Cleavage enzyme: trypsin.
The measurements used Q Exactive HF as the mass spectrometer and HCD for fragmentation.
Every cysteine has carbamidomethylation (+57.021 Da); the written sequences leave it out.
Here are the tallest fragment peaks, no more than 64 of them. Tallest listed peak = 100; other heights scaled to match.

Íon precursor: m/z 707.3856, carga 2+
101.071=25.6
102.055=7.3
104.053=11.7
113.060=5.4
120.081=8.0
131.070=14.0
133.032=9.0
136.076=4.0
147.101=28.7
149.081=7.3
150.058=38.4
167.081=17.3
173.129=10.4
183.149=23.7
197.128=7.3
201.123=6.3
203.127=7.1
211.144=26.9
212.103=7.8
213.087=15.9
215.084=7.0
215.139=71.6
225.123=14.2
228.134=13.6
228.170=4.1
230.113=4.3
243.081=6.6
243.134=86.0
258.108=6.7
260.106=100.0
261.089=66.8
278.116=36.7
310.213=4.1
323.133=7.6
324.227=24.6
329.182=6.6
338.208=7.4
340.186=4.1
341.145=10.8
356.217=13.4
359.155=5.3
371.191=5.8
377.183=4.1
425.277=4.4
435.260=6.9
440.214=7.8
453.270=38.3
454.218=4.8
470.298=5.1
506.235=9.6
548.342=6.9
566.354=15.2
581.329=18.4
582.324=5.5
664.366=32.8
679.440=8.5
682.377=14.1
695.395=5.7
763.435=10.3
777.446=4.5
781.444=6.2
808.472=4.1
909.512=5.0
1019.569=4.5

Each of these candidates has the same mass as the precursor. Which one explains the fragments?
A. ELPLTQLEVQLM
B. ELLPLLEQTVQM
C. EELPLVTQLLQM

The answer is B, ELLPLLEQTVQM. How many b and y ions match? 5 for A, 8 for B and 3 for C.

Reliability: 0.99
Peak identities: 101.071 is immonium Q, 102.055 is a1, 104.053 is immonium M, 150.058 is y1, 173.129 is internal TV-CO, 183.149 is internal LP-CO, 201.123 is internal TV, 211.144 is internal LP, 212.103 is internal QT-H2O, 215.139 is a2, 225.123 is b2-H2O, 228.134 is internal VQ, 230.113 is internal QT, 243.134 is b2, 258.108 is internal EQ, 260.106 is y2-H2O, 261.089 is y2-NH3, 278.116 is y2, 324.227 is internal LLP, 329.182 is internal QTV, 338.208 is b3-H2O, 341.145 is internal EQT-H2O, 356.217 is b3, 359.155 is internal EQT, 371.191 is internal LEQ, 377.183 is y3, 425.277 is a4, 435.260 is b4-H2O, 453.270 is b4, 548.342 is b5-H2O, 566.354 is b5, 581.329 is internal PLLEQ, 679.440 is b6, 682.377 is internal PLLEQT, 1019.569 is b9-H2O